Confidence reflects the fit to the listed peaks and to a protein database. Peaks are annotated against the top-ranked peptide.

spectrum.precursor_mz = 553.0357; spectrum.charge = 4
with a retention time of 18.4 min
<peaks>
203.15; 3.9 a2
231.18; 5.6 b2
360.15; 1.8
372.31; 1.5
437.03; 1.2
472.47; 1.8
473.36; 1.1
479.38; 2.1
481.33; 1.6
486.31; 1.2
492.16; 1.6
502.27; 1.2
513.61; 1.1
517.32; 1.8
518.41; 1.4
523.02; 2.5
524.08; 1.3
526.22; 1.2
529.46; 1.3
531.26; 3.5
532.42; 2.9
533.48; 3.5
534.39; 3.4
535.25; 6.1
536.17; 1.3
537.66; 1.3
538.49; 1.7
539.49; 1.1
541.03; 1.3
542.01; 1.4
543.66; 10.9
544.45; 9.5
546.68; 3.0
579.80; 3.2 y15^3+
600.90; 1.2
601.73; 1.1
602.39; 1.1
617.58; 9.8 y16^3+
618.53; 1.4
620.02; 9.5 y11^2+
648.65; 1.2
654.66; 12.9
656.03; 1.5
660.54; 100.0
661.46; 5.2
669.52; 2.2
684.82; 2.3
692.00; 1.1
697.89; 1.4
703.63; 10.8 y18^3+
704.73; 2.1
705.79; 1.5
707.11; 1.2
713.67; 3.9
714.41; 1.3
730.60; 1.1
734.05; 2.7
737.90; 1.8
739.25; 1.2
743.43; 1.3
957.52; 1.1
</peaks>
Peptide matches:
1) TEELNREVAGHTEQLQINK	99%
Mods: none | Molecular formula: C92H153N29O34 | Theoretical neutral mass: 2208.1135 Da | Error: +0.1 ppm | Share of listed intensity explained: 16% | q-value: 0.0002 | Taxon: Equus caballus | Neutral mass: 2208.114 Da

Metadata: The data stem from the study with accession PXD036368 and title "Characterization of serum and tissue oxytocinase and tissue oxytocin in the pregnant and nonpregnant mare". Organism: Equus caballus. Protease: trypsin. The data come from Orbitrap Fusion. Fragment tolerance: 0.5 m/z.